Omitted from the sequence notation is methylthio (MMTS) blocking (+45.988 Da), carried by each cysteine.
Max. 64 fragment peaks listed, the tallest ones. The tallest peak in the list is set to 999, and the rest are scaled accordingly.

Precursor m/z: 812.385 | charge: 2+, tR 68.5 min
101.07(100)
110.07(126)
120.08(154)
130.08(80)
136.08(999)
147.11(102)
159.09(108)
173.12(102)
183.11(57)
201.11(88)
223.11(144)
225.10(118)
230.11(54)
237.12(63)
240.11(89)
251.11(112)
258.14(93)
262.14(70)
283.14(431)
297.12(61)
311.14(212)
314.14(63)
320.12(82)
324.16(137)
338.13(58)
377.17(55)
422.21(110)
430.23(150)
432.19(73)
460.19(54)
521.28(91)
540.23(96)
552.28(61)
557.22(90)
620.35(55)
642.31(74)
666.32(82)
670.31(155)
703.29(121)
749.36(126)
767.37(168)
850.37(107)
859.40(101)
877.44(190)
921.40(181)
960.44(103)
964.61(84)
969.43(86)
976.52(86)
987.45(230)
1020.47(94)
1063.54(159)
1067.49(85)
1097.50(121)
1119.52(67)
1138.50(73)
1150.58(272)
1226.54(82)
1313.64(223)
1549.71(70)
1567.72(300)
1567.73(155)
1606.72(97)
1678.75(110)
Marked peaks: {"y1+": 147.11, "y4+": 422.21, "y5+": 521.28, "y6+": 620.35, "y8+": 877.44, "y9+": 976.52, "y10+": 1063.54, "y11+": 1150.58, "y12+": 1313.64, "b2+": 311.14, "y8-H2O++": 430.23, "a2+": 283.14, "int YSS-H2O": 320.12, "int YSS": 338.13, "immonium Q": 101.07, "immonium F": 120.08, "immonium Y": 136.08}
Suggested sequence: YFYSSVEQVVSGMK, 0.90
Calculated monoisotopic mass: 1622.7650 Da
Explained intensity: 42%
Backbone bonds with an ion: 9 of 13
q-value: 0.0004
Protein: Thioredoxin domain-containing protein 12 (EOD39_4386, A0A444UIM1)
Neutral mass: 1622.755 Da
Order not shown by the fragments: Y1-F2, E7-Q8, S11-M13
Probably mixed in: QQGYQVAFYYDDK/2 at m/z 812.87, with y2+ 262.14, y3+ 377.17, y4+ 540.23, y5+ 703.29, y6+ 850.37, y7+ 921.40, y8+ 1020.47

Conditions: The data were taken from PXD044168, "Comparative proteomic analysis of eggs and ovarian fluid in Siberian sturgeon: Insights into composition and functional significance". Sampled organism(s): Acipenser baerii. Digestion enzyme: trypsin. Spectra were acquired on Orbitrap Exploris 480.